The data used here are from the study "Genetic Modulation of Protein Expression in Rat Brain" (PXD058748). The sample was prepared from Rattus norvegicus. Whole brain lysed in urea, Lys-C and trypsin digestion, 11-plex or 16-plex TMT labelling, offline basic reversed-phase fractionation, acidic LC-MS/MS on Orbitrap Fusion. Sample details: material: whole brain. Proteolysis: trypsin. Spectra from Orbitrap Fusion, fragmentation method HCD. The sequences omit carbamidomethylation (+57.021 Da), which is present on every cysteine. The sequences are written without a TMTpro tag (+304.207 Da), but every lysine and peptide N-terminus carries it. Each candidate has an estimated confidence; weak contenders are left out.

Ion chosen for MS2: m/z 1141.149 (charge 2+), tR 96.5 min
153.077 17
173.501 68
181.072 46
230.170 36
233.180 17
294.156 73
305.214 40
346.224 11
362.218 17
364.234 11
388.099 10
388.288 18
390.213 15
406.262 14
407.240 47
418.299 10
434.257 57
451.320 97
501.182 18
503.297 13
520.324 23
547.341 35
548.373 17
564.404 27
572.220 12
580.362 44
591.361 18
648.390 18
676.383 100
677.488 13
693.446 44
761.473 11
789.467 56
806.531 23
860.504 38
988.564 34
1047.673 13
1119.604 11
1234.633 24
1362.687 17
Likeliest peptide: ELEIAQMDQLLLEK - 99%
PTMs: only the fixed ones; Theoretical neutral mass: 2280.2896 Da; Matched intensity: 56%; Bond coverage: 13 of 13; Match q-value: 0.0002; From protein: Golgin B1 (Golgb1, G3V6A8); Species: Rattus norvegicus; Residues whose order the peaks leave open: none
Identified fragments:
y1 451.320
y2 580.362
y3 693.446
y4 806.531
y6 1047.673
b1 434.257
b2 547.341
b3 676.383
b4 789.467
b5 860.504
b6 988.564
b7 1119.604
b8 1234.633
b9 1362.687
a1 406.262
a3 648.390
a4 761.473
intact tag 305.214